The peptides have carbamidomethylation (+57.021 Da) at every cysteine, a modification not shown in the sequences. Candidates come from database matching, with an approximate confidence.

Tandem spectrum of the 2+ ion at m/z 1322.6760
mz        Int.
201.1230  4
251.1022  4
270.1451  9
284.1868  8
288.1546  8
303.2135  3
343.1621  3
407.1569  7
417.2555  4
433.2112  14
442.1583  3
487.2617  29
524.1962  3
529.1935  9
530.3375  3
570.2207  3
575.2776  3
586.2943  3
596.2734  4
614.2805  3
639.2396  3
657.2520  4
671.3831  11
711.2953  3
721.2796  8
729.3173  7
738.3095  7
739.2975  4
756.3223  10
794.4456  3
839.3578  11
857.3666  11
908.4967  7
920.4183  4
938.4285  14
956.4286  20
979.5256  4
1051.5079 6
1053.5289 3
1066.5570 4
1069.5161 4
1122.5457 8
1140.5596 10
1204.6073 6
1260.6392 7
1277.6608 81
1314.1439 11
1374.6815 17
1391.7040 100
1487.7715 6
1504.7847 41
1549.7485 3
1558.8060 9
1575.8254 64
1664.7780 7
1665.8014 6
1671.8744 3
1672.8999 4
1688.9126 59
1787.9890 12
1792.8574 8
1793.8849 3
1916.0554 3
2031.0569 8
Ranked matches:
1. SLSYYDQVIAINPNSANTYLNKR | almost certain, 99%
Modified residues: none | Formula: C117H182N32O38 | Theoretical neutral mass: 2643.3293 Da | Precursor error: +3.1 ppm | Matched intensity: 83% | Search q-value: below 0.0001 | Protein match: Tetratricopeptide repeat protein (MXAN_4208, Q1D4P0) | Position in protein: 166-188 | Taxon: Myxococcus xanthus | Measured neutral mass: 2643.337 Da | Order not shown by the fragments: S1-L2, P13-N14, T18-Y19, K22-R23
Fragment matches:
b2: 201.1230
SY internal: 251.1022
b3-H2O: 270.1451
b3: 288.1546
y2: 303.2135
DQV internal: 343.1621
YDQ internal: 407.1569
y3: 417.2555
b4-H2O: 433.2112
YYD internal: 442.1583
SYYD internal: 529.1935
y4: 530.3375
YYDQ internal: 570.2207
b5-H2O: 596.2734
b5: 614.2805
b6-H2O: 711.2953
b6: 729.3173
y6: 794.4456
b7-H2O: 839.3578
b7: 857.3666
y7: 908.4967
b8-H2O: 938.4285
b8: 956.4286
y8: 979.5256
b9-H2O: 1051.5079
y9: 1066.5570
b9: 1069.5161
b10-H2O: 1122.5457
b10: 1140.5596
y11-NH3: 1260.6392
y11: 1277.6608
precursor-NH3++: 1314.1439
y12-NH3: 1374.6815
y12: 1391.7040
y13-NH3: 1487.7715
y13: 1504.7847
y14-NH3: 1558.8060
y14: 1575.8254
b15: 1665.8014
y15-NH3: 1671.8744
y15: 1688.9126
y16: 1787.9890
y17: 1916.0554
y18: 2031.0569

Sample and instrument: In terms of species, the sample is from Myxococcus xanthus DK 1622. The sample: strain: DK1622 derivative. For digestion, trypsin was used. Instrument of acquisition: Q Exactive.